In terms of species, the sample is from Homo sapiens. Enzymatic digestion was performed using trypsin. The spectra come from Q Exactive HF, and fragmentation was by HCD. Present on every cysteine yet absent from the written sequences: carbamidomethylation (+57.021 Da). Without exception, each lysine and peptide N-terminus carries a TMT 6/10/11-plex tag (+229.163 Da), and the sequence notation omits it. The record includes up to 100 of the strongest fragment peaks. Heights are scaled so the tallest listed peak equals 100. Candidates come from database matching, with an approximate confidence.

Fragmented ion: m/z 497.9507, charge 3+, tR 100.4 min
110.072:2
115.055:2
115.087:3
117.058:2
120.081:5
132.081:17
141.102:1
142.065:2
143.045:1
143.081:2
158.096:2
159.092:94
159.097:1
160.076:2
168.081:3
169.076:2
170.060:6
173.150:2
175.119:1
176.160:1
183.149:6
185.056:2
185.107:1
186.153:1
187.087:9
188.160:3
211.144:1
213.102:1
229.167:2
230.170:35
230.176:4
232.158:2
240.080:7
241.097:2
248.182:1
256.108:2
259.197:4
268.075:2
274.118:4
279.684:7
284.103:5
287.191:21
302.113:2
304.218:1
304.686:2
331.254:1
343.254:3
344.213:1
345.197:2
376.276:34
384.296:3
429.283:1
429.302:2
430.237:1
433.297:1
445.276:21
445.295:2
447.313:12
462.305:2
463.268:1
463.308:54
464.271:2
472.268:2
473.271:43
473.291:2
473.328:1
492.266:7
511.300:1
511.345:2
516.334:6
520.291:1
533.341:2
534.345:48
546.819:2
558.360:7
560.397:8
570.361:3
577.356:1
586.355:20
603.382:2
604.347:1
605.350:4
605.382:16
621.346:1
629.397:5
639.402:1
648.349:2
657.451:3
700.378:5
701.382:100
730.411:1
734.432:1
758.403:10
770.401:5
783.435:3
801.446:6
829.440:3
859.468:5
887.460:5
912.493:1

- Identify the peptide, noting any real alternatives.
  GWIDWAASK - 99%

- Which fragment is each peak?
  115.09  internal AA-CO
143.08  internal AA
159.09  Imm-W
230.17  cleaved tag
232.16  y2++
259.20  a1
274.12  internal DW-CO
287.19  b1
302.11  internal DW
376.28  y1
445.28  a2
445.30  y2-H2O
463.31  y2
473.27  b2
516.33  y3-H2O
534.35  y3
558.36  a3
586.36  b3
605.38  y4
701.38  b4
859.47  a5
887.46  b5

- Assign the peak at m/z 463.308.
  m/z 463.308 is assigned as y2, that is, the last 2 residues (SK), charge 1+.